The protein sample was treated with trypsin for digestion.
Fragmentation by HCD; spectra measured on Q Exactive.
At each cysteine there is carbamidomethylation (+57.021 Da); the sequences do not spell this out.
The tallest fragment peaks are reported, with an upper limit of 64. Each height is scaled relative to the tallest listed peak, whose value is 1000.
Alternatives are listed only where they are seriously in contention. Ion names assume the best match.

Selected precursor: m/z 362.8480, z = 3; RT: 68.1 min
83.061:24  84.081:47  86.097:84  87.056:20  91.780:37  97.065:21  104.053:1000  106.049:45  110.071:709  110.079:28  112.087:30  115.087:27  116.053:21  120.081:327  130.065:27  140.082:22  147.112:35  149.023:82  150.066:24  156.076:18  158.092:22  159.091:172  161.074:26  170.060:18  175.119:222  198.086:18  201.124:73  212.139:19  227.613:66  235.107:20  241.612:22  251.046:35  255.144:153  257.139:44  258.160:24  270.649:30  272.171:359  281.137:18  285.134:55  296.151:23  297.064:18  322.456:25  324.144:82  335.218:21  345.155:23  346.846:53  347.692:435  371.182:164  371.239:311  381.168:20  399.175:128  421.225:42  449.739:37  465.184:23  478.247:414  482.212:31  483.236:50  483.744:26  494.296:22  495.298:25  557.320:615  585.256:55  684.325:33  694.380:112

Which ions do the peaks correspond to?
104.053 imm(M) | 110.071 imm(H) | 112.087 imm(R-NH3) | 120.081 imm(F) | 158.092 y1-NH3 | 159.091 imm(W) | 161.074 a2 | 175.119 y1 | 255.144 y2-NH3 | 257.139 internal FH-CO | 270.649 y4-NH3^2 | 272.171 y2 | 285.134 internal FH | 296.151 internal HW-CO | 324.144 internal HW | 347.692 y5^2 | 371.239 y3 | 399.175 internal GGFH | 421.225 y6^2 | 449.739 y7^2 | 478.247 y8^2 | 557.320 y4 | 694.380 y5

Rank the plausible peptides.
MGGFHWVPR (99%)